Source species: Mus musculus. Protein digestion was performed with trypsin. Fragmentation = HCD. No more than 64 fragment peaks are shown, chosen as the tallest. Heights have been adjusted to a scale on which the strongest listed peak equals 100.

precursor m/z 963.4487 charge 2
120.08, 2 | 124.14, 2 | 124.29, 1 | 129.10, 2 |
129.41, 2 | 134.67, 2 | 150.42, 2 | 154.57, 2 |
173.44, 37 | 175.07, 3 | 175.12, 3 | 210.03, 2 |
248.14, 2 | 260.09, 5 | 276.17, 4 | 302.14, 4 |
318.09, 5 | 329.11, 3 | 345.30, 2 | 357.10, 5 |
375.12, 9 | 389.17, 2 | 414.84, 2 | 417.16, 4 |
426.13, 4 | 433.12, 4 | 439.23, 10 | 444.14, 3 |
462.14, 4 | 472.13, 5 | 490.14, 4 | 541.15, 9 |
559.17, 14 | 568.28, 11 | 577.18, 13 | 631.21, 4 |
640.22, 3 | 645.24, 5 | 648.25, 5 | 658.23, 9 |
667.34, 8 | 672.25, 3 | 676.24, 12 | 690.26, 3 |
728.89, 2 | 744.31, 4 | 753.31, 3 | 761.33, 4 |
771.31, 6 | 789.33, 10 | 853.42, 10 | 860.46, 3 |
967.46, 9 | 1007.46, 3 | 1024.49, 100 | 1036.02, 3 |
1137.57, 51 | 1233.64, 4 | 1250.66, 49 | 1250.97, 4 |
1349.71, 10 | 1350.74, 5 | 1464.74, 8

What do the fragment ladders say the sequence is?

Converting the precursor at m/z 963.4487 (2+) to neutral mass gives 1924.883 Da.

y series, read from the C-terminus, starting from water plus a proton (19.018):
y1 175.12: +156.10 = R
y2 276.17: +101.05 = T
y3 439.23: +163.06 = Y
y4 568.28: +129.05 = E
y5 667.34: +99.06 = V
y6 853.42: +186.08 = W
y7 967.46: +114.04 = N
y8 1024.49: +57.03 = G
y9 1137.57: +113.08 = L/I
y10 1250.66: +113.09 = L/I
y11 1349.71: +99.05 = V
y12 1464.74: +115.03 = D
Last y ion to MH+: 461.15 = an unassigned stretch

b series, read from the N-terminus, beginning at a proton (1.007):
b ion 260.09: +259.08 = perhaps C(+57.02) + V, or M + Q (order unknown)
b ion 375.12: +115.03 = D
b ion 462.14: +87.02 = S
b ion 577.18: +115.04 = D
b ion 676.24: +99.06 = V
b ion 789.33: +113.09 = L/I

What the steps support is <259.08>DSDVLLGNWVEYTR; they leave the rest open. L is written for L/I.

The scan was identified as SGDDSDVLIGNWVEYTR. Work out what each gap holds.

Gap 259.08 -> SGD (259.080)
Its calculated mass is 1924.880 Da, and the precursor gives 1924.883.

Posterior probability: 0.99
Interpreted peaks: y(1)+ 175.12 | b(3)+ 260.09 | y(2)+ 276.17 | internal SDV 302.14 | internal DDS 318.09 | b(4)-H2O+ 357.10 | b(4)+ 375.12 | internal DSDV 417.16 | internal DDSD 433.12 | y(3)+ 439.23 | b(5)-H2O+ 444.14 | b(5)+ 462.14 | b(6)-H2O+ 559.17 | y(4)+ 568.28 | b(6)+ 577.18 | a(7)+ 648.25 | b(7)-H2O+ 658.23 | y(5)+ 667.34 | b(7)+ 676.24 | a(8)+ 761.33 | b(8)-H2O+ 771.31 | b(8)+ 789.33 | y(6)+ 853.42 | y(7)+ 967.46 | y(8)-NH3+ 1007.46 | y(8)+ 1024.49 | y(9)+ 1137.57 | y(10)-NH3+ 1233.64 | y(10)+ 1250.66 | y(11)+ 1349.71 | y(12)+ 1464.74